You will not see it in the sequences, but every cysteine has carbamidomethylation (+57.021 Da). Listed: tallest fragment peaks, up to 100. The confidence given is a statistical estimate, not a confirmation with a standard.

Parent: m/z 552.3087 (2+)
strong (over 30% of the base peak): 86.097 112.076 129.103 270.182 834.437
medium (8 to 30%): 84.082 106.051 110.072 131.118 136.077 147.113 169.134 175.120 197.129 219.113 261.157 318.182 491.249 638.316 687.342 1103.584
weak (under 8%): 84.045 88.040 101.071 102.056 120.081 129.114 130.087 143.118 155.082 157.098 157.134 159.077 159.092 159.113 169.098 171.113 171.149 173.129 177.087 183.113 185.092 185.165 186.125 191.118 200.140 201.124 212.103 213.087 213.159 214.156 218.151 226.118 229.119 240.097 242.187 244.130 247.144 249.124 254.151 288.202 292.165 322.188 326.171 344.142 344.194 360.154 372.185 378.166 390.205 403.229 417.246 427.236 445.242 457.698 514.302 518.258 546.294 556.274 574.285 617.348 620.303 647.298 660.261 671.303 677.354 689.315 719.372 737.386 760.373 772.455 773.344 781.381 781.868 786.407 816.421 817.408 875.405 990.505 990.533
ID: IK(+27.99)PVFTENK
Conf.: fair, 80%
Runners-up: (+27.99)-IKPVFTENK - speculative, 10%
Protein: Biotin carboxylase (SMACR_09567, A0A8S8ZG96) | Protein positions: 1328-1336 | Observed mass: 1102.603 Da
Assignments (top candidate):
y1	147.113
y2	261.157
y4	491.249
y5	638.316
y6	737.386
y7	834.437
y8	990.533
b2	270.182
y1-18	129.103
y1-17	130.087
y2-17	244.130
y3-18	372.185
y5-18	620.303
y6-18	719.372
y7-18	816.421
y7-17	817.408
a2	242.187
PV-28 internal	169.134
PV internal	197.129
VF internal	247.144
FT internal	249.124
K(+27.99)P internal	254.151
FTE-18 internal	360.154
FTE internal	378.166
PVFT internal	445.242
PVFTE internal	574.285
E-18 immonium	84.045
K-17 immonium	84.082
L/I immonium	86.097
E immonium	102.056
F immonium	120.081

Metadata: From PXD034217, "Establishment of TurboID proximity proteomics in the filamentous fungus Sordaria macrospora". Organism: Sordaria macrospora. Conditions of this sample: material: mycelium; medium: Sordaria Westergaard's medium with 50 nM biotin and 40 mg/L arginine; time: 4 days growth; treatment: biotin boost 10 µM, 30 min; extract: biotin affinity purification (Strep-Tactin). Proteins were proteolysed with trypsin. Note that the instrument was Q Exactive HF. Where isotope peaks gave a fragment's charge, it was converted to its singly charged m/z.